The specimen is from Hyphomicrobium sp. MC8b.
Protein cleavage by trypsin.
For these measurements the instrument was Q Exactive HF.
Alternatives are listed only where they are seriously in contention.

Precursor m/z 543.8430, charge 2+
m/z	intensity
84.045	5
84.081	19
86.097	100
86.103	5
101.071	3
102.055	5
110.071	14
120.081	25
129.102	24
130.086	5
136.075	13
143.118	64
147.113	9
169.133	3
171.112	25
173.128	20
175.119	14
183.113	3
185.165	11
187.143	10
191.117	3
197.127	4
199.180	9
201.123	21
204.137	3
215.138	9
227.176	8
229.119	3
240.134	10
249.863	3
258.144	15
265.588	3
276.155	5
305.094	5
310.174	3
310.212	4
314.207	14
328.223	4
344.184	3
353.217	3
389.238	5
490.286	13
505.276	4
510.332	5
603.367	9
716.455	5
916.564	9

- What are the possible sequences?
  1. AVSLLITIEK [firm, 99%]

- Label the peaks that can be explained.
  86.097 imm. L/I; 143.118 a2; 171.112 b2; 129.102 y1-18; 201.123 SL internal; 173.128 SL-28 internal; 84.081 imm. K-17; 258.144 b3; 314.207 SLL internal; 490.286 y4; 240.134 b3-18; 187.143 IT-28 internal; 916.564 y8; 147.113 y1; 199.180 LL-28 internal; 215.138 IT internal; 603.367 y5; 227.176 LL internal; 84.045 imm. E-18; 389.238 y3; 716.455 y6; 102.055 imm. E; 276.155 y2; 130.086 y1-17; 310.212 LIT-18 internal; 328.223 LIT internal; 197.127 IT-18 internal; 183.113 SL-18 internal; 353.217 b4-18

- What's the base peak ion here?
  The ion imm. L/I gives the peak at m/z 86.097; it corresponds to the immonium ion of leucine or isoleucine.

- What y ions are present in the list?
  y1, y2, y3, y4, y5, y6 and y8.

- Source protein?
  Threonine dehydratase (SAMN04488557_4153, A0A1I7NWT1, Hyphomicrobium facile), residues 272 to 281.